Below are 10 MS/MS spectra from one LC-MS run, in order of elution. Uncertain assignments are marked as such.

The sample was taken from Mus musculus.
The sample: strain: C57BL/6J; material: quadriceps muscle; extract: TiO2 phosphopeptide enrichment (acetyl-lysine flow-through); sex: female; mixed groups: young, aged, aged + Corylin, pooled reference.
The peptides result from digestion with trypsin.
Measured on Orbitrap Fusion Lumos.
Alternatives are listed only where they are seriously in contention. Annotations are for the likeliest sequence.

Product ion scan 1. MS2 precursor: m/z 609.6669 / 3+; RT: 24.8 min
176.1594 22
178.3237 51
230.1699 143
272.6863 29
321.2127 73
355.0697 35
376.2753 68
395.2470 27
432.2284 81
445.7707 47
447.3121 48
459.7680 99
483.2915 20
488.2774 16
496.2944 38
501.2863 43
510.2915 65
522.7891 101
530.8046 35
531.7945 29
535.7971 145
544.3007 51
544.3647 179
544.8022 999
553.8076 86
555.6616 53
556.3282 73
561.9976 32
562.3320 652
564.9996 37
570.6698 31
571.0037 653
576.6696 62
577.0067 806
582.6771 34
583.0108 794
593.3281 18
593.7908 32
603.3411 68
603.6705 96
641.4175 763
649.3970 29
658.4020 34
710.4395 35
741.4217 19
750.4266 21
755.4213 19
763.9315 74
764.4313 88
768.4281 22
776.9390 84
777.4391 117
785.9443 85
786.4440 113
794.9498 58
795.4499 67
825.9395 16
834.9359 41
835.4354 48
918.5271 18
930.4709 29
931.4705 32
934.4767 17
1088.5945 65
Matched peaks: {"376.2753": "y1 +K[+229.1629]", "447.3121": "y2 +A", "544.3647": "y3 +P", "272.6863": "y3^2", "641.4175": "y4 +P", "321.2127": "y4^2", "432.2284": "b2 +[+229.1629]-SD", "395.2470": "b3^2 +K[+229.1629]", "918.5271": "b4 +E", "459.7680": "b4^2", "510.2915": "b5^2 +T", "593.7908": "b6^2 +S[+79.9663]", "710.4395": "y5-H3PO4", "649.3970": "y8-H3PO4^2", "501.2863": "b5-H2O^2", "1088.5945": "b6-H3PO4", "544.8022": "b6-H3PO4^2", "593.3281": "b7-H3PO4^2", "577.0067": "p-H3PO4^3", "230.1699": "intact tag"}
Peptide matches:
  [+229.1629]-SDK[+229.1629]ETS[+79.9663]PPAK[+229.1629] | 60%
  [+229.1629]-SDK[+229.1629]ET[+79.9663]SPPAK[+229.1629] | 40%
Localization is not certain.
Precursor neutral mass: 1825.979 Da

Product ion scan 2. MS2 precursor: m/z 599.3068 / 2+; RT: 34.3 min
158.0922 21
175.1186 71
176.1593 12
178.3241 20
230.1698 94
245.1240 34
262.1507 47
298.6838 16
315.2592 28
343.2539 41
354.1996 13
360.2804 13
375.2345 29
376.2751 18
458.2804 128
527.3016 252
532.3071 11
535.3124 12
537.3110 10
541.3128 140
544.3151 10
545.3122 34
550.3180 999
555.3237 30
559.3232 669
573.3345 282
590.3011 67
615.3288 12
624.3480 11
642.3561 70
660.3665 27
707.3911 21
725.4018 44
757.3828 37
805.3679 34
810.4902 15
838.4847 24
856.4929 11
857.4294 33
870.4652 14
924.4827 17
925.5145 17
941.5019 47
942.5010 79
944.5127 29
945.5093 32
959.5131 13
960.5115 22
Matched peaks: {"175.1186": "y1 +R", "262.1507": "y2 +S", "375.2345": "y3 +L", "573.3345": "y5 +PT", "343.2539": "b1 +[+229.1629]-L", "458.2804": "b2 +D", "158.0922": "y1-NH3", "245.1240": "y2-NH3", "555.3237": "y5-H2O", "642.3561": "y6-H3PO4", "757.3828": "y7-H3PO4", "527.3016": "b3-H3PO4", "624.3480": "b4-H3PO4", "725.4018": "b5-H3PO4", "805.3679": "b5-H2O", "838.4847": "b6-H3PO4", "925.5145": "b7-H3PO4", "315.2592": "a1", "550.3180": "p-H3PO4^2", "590.3011": "p-H2O^2", "230.1698": "intact tag"}
Peptide matches:
  [+229.1629]-LDS[+79.9663]PTLSR | 99%
Share of listed intensity explained: 64%
Precursor neutral mass: 1196.599 Da

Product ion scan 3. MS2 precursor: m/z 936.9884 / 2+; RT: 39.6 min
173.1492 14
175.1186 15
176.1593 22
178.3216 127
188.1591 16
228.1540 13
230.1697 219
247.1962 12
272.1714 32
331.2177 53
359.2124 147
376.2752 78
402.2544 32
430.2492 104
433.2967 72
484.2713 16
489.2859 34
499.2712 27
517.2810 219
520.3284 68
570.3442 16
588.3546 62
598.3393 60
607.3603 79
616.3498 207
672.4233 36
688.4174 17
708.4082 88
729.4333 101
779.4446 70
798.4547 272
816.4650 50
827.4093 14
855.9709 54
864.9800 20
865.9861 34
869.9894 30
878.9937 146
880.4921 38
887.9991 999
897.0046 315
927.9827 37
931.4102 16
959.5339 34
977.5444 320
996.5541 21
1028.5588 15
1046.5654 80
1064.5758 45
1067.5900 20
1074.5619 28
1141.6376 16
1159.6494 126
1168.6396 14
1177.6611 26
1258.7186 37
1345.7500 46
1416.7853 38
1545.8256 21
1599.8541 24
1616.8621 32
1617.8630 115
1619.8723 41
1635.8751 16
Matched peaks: {"376.2752": "y1 +K[+229.1629]", "433.2967": "y2 +G", "520.3284": "y3 +S", "607.3603": "y4 +S", "708.4082": "y5 +T", "779.4446": "y6 +A", "880.4921": "y7 +T", "977.5444": "y8 +P", "359.2124": "b1 +[+229.1629]-E", "430.2492": "b2 +A", "517.2810": "b3 +S", "616.3498": "b4 +V", "729.4333": "b5 +L", "959.5339": "y8-H2O", "1046.5654": "y9-H3PO4", "1159.6494": "y10-H3PO4", "1258.7186": "y11-H3PO4", "1345.7500": "y12-H3PO4", "1416.7853": "y13-H3PO4", "499.2712": "b3-H2O", "598.3393": "b4-H2O", "798.4547": "b6-H3PO4", "996.5541": "b8-H3PO4", "1067.5900": "b9-H3PO4", "1168.6396": "b10-H3PO4", "331.2177": "a1", "402.2544": "a2", "588.3546": "a4", "887.9991": "p-H3PO4^2", "927.9827": "p-H2O^2", "230.1697": "intact tag"}
Peptide matches:
  [+229.1629]-EASVLS[+79.9663]PTATSSGK[+229.1629] | 99%
Share of listed intensity explained: 73%
Precursor neutral mass: 1871.962 Da

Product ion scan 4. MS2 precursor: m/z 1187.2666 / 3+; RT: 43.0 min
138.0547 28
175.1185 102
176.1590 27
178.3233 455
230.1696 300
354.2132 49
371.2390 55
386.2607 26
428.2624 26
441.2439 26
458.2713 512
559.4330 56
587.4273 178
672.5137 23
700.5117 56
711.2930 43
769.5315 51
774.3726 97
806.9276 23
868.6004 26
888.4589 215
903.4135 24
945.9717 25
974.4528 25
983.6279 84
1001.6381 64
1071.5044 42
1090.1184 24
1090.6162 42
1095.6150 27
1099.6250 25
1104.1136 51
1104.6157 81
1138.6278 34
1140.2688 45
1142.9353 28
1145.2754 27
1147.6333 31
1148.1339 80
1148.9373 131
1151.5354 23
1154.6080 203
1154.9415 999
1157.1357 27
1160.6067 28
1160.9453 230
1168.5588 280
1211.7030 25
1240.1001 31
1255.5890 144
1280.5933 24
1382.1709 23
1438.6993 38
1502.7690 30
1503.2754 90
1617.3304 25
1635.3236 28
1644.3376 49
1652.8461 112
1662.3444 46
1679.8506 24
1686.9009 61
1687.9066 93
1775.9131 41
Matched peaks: {"175.1185": "y1 +R", "371.2390": "y3 +PV", "458.2713": "y4 +S", "774.3726": "y7 +NSD", "903.4135": "y8 +E", "974.4528": "y9 +A", "1071.5044": "y10 +P", "1168.5588": "y11 +P", "1255.5890": "y12 +S", "806.9276": "y13^2 +K[+229.1629]", "1775.9131": "y14 +Y", "888.4589": "y14^2", "945.9717": "y15^2 +D", "1240.1001": "y21^2", "587.4273": "b1 +[+229.1629]-K[+229.1629]", "700.5117": "b2 +L", "354.2132": "y3-NH3", "441.2439": "y4-NH3", "1151.5354": "y11-NH3", "769.5315": "b3-H3PO4", "868.6004": "b4-H3PO4", "983.6279": "b5-H3PO4", "1211.7030": "b7-H3PO4", "1686.9009": "b12-H3PO4", "1104.1136": "b14-H3PO4^2", "1147.6333": "b15-H3PO4^2", "1502.7690": "b22-H3PO4^2", "1644.3376": "b25-H3PO4^2", "559.4330": "a1", "672.5137": "a2", "1154.6080": "p-H3PO4^3", "230.1696": "intact tag", "1104.6157": "b14-H3PO4^2 isotope", "1148.1339": "b15-H3PO4^2 isotope", "1503.2754": "b22-H3PO4^2 isotope", "1687.9066": "b12-H3PO4 isotope"}
Peptide matches:
  [+229.1629]-K[+229.1629]LS[+79.9663]VDNNTSATDYK[+229.1629]SPPAENSDSPVR | 90%
Share of listed intensity explained: 55%
Precursor neutral mass: 3558.778 Da

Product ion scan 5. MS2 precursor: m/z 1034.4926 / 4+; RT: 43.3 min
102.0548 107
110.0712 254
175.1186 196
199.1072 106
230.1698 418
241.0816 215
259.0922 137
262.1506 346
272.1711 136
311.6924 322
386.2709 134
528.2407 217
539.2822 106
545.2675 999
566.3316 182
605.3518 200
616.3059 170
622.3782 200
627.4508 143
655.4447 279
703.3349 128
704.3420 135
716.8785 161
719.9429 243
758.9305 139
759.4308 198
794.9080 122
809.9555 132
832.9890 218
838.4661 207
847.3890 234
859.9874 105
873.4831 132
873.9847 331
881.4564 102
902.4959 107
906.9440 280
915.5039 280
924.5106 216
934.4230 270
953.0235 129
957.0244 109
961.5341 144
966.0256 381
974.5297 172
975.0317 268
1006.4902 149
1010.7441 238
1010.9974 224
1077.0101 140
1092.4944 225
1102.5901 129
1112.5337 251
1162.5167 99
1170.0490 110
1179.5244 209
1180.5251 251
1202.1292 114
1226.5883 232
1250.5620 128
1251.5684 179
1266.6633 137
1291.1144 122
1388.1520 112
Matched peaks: {"175.1186": "y1 +R", "262.1506": "y2 +S", "545.2675": "y5 +PGE", "616.3059": "y6 +A", "703.3349": "y7 +S", "847.3890": "y9 +GS", "934.4230": "y10 +S", "1092.4944": "y12 +GT", "1179.5244": "y13 +S", "1250.5620": "y14 +A", "386.2709": "b1 +[+229.1629]-R", "655.4447": "b4 +LGV", "566.3316": "b8^2", "758.9305": "b12^2", "873.4831": "b15^2 +TGA", "974.5297": "b17^2 +TT", "1266.6633": "b23^2", "528.2407": "y5-NH3", "966.0256": "b17-NH3^2", "627.4508": "a4", "199.1072": "internal-TP", "102.0548": "imm. E", "110.0712": "imm. H", "230.1698": "intact tag", "759.4308": "b12^2 isotope", "975.0317": "b17^2 isotope", "1180.5251": "y13 isotope", "1251.5684": "y14 isotope"}
Peptide matches:
  [+229.1629]-RLGVPHNQLGSQTGATTPSAESLGS[+79.9663]EASGTSGSSAPGESR | 40%
  [+229.1629]-RLGVPHNQLGSQTGATTPSAES[+79.9663]LGSEASGTSGSSAPGESR | 25%
  [+229.1629]-RLGVPHNQLGSQTGATTPS[+79.9663]AESLGSEASGTSGSSAPGESR | 20%
Localization is not certain.
Precursor neutral mass: 4133.941 Da

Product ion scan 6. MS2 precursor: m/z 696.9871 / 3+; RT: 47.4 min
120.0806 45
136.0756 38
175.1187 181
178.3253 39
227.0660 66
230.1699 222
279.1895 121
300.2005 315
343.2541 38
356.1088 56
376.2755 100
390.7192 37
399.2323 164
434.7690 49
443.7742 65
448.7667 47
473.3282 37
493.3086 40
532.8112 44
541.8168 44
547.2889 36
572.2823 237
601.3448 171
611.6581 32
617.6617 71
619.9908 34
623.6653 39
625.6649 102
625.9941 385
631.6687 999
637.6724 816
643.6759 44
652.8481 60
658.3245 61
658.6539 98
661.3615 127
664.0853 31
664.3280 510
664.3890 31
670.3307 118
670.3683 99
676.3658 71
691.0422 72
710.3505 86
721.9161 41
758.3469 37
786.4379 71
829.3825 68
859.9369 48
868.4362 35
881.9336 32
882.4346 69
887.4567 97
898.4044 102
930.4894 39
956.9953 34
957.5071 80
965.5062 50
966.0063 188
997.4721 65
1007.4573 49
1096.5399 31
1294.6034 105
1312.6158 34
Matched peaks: {"175.1187": "y1 +R", "572.2823": "y4 +YFS", "758.3469": "y6 +AD", "829.3825": "y7 +A", "300.2005": "b3^2 +[+229.1629]-GRR", "547.2889": "b7^2", "898.4044": "y8-H3PO4", "997.4721": "y9-H3PO4", "1096.5399": "y10-H3PO4", "399.2323": "b5-H3PO4^2", "448.7667": "b6-H3PO4^2", "710.3505": "b11-H3PO4^2", "664.3280": "p-H3PO4^3", "120.0806": "imm. F", "136.0756": "imm. Y", "230.1699": "intact tag"}
Peptide matches:
  [+229.1629]-GRRES[+79.9663]VVS[+79.9663]AADYFSR | 99%
Share of listed intensity explained: 30%
Precursor neutral mass: 2087.939 Da

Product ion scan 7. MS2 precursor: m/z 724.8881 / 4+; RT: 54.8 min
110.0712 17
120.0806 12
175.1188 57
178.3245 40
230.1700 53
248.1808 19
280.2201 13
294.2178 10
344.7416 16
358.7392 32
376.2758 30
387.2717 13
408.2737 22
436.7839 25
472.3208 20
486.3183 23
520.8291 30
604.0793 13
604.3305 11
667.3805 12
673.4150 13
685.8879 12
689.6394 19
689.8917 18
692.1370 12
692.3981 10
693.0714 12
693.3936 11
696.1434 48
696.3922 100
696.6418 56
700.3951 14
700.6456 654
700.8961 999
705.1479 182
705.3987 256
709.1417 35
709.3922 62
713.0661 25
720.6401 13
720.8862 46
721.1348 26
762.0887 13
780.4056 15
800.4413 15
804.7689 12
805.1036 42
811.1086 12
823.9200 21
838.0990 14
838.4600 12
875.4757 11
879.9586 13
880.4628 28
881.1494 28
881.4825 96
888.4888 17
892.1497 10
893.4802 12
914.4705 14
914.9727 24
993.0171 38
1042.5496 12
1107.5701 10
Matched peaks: {"175.1188": "y1 +R", "387.2717": "y3 +VL", "800.4413": "y6 +HFE", "879.9586": "y15^2", "294.2178": "b1^2 +[+229.1629]-K[+229.1629]", "358.7392": "b2^2 +E", "408.2737": "b3^2 +V", "436.7839": "b4^2 +G", "486.3183": "b5^2 +V", "914.4705": "y16-H3PO4^2", "520.8291": "b6-H3PO4^2", "700.3951": "p-H3PO4^4", "110.0712": "imm. H", "120.0806": "imm. F", "230.1700": "intact tag", "880.4628": "y15^2 isotope", "914.9727": "y16-H3PO4^2 isotope"}
Peptide matches:
  [+229.1629]-K[+229.1629]EVGVS[+79.9663]ISGSTVREEHFEVLR | 85%
Share of listed intensity explained: 11%
Precursor neutral mass: 2895.523 Da

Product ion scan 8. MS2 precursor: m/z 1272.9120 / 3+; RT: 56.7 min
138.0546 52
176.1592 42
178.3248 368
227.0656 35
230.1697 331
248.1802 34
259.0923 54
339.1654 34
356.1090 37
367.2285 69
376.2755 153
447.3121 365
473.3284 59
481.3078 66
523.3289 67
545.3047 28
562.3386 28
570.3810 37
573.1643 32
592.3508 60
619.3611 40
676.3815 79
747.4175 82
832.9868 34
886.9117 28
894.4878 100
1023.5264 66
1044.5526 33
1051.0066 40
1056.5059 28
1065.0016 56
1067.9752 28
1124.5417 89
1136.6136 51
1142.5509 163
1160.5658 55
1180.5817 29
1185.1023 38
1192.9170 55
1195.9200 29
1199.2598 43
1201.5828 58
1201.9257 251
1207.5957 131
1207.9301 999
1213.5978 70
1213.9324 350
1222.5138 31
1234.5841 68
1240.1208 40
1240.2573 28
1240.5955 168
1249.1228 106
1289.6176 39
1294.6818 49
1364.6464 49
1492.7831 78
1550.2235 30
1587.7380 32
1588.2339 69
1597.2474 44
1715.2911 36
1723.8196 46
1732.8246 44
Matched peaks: {"376.2755": "y1 +K[+229.1629]", "447.3121": "y2 +A", "562.3386": "y3 +D", "619.3611": "y4 +G", "676.3815": "y5 +G", "747.4175": "y6 +A", "894.4878": "y7 +F", "1023.5264": "y8 +E", "1136.6136": "y9 +L", "1294.6818": "y11 +GT", "1492.7831": "y13 +PT", "367.2285": "b1 +[+229.1629]-H", "523.3289": "b2 +R", "1160.5658": "b8", "592.3508": "b3-H2O", "1142.5509": "b8-H2O", "1240.2573": "p-H3PO4^3", "230.1697": "intact tag"}
Peptide matches:
  [+229.1629]-HRSNSFSDEREFS[+79.9663]APST[+79.9663]PTGTLEFAGGDAK[+229.1629] | 20%
  [+229.1629]-HRSNSFSDEREFSAPS[+79.9663]T[+79.9663]PTGTLEFAGGDAK[+229.1629] | 20%
  [+229.1629]-HRS[+79.9663]NSFSDEREFSAPST[+79.9663]PTGTLEFAGGDAK[+229.1629] | 15%
  [+229.1629]-HRSNSFSDEREFS[+79.9663]APS[+79.9663]TPTGTLEFAGGDAK[+229.1629] | 10%
Localization is not certain.
Precursor neutral mass: 3815.714 Da

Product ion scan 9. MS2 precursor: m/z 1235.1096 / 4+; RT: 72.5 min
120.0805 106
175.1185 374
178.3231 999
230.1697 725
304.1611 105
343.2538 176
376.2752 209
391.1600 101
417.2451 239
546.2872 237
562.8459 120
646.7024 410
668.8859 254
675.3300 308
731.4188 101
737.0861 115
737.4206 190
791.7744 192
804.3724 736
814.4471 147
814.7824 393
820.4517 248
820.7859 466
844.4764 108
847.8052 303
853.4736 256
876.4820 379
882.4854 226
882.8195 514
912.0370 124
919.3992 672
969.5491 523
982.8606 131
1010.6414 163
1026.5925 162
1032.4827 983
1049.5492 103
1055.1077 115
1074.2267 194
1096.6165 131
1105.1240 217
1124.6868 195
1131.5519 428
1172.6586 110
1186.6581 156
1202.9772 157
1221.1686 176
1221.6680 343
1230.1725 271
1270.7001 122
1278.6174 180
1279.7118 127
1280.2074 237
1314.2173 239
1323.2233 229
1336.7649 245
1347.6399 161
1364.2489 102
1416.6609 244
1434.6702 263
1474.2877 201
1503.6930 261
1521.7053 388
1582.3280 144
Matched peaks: {"175.1185": "y1 +R", "304.1611": "y2 +E", "417.2451": "y3 +L", "546.2872": "y4 +E", "675.3300": "y5 +E", "804.3724": "y6 +E", "919.3992": "y7 +D", "1032.4827": "y8 +L", "1131.5519": "y9 +V", "1278.6174": "y10 +F", "343.2538": "b1 +[+229.1629]-L", "1010.6414": "b4 +YFK[+229.1629]", "1124.6868": "b5 +N", "562.8459": "b5^2", "1336.7649": "b7 +PD", "668.8859": "b7^2", "912.0370": "b9^2 +K[+229.1629]E", "969.5491": "b10^2 +D", "646.7024": "b10^3", "1105.1240": "b13^2 +LGT", "737.0861": "b13^3", "1186.6581": "b14^2 +Y", "1230.1725": "b15^2 +S", "820.4517": "b15^3", "1279.7118": "b16^2 +V", "853.4736": "b16^3", "1323.2233": "b17^2 +S", "882.4854": "b17^3", "982.8606": "b20^3 +VSD", "1347.6399": "y11-H3PO4", "1434.6702": "y12-H3PO4", "1521.7053": "y13-H3PO4", "1096.6165": "b13-NH3^2", "1221.1686": "b15-H2O^2", "1221.6680": "b15-NH3^2", "1270.7001": "b16-H2O^2", "1314.2173": "b17-H2O^2", "1364.2489": "b18-NH3^2", "120.0805": "imm. F", "230.1697": "intact tag", "737.4206": "b13^3 isotope", "820.7859": "b15^3 isotope", "882.8195": "b17^3 isotope", "1280.2074": "b16^2 isotope"}
Peptide matches:
  [+229.1629]-LYFK[+229.1629]NPDK[+229.1629]EDLGTYSVSVSDTDGVSSS[+79.9663]FVLDEEELER | 85%
  [+229.1629]-LYFK[+229.1629]NPDK[+229.1629]EDLGTYSVSVSDTDGVSS[+79.9663]SFVLDEEELER | 10%
Localization is not certain.
Share of listed intensity explained: 73%
Precursor neutral mass: 4936.409 Da

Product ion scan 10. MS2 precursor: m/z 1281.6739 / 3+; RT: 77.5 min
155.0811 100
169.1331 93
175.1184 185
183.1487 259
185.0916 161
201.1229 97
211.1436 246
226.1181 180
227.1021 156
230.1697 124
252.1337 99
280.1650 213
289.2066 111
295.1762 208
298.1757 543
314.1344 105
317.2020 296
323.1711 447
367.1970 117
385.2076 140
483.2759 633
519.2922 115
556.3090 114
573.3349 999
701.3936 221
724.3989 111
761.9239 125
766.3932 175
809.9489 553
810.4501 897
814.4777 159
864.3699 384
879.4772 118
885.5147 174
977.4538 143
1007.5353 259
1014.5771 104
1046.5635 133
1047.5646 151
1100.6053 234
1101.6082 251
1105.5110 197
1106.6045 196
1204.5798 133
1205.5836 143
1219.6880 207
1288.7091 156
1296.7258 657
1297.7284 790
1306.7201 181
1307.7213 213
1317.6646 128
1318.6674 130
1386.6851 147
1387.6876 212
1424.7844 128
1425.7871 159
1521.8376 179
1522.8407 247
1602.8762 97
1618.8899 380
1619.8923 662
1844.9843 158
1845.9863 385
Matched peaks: {"175.1184": "y1 +R", "573.3349": "y5", "701.3936": "y6 +Q", "814.4777": "y7 +L", "885.5147": "y8 +A", "1100.6053": "y10 +SQ", "1296.7258": "y12 +PV", "1424.7844": "y14 +GA", "1521.8376": "y15 +P", "1618.8899": "y16 +P", "809.9489": "y16^2", "1844.9843": "y18 +PE", "317.2020": "b1 +[+229.1629]-S", "864.3699": "b6", "977.4538": "b7 +L", "1105.5110": "b8 +Q", "1204.5798": "b9 +V", "1317.6646": "b10 +L", "556.3090": "y5-NH3", "483.2759": "b3-H3PO4", "766.3932": "b6-H3PO4", "879.4772": "b7-H3PO4", "1007.5353": "b8-H3PO4", "1106.6045": "b9-H3PO4", "1219.6880": "b10-H3PO4", "1306.7201": "b11-H3PO4", "1386.6851": "b11-H2O", "289.2066": "a1", "155.0811": "internal-PG", "183.1487": "internal-PL-CO", "185.0916": "internal-SP", "201.1229": "internal-LS", "211.1436": "internal-PL", "226.1181": "internal-QP", "227.1021": "internal-PE", "252.1337": "internal-PPG", "280.1650": "internal-LSP-H2O", "298.1757": "internal-LSP", "314.1344": "internal-SPE", "323.1711": "internal-PPGA", "385.2076": "internal-SPLS", "519.2922": "internal-PPGAPV", "230.1697": "intact tag", "810.4501": "y16^2 isotope", "1101.6082": "y10 isotope", "1205.5836": "b9 isotope", "1297.7284": "y12 isotope", "1307.7213": "b11-H3PO4 isotope", "1318.6674": "b10 isotope", "1387.6876": "b11-H2O isotope", "1425.7871": "y14 isotope", "1522.8407": "y15 isotope", "1619.8923": "y16 isotope"}
Peptide matches:
  [+229.1629]-SPS[+79.9663]PGELQVLSPLSPLSPEPPGAPVSQALQPTSLR | 98%
Share of listed intensity explained: 89%
Precursor neutral mass: 3842.000 Da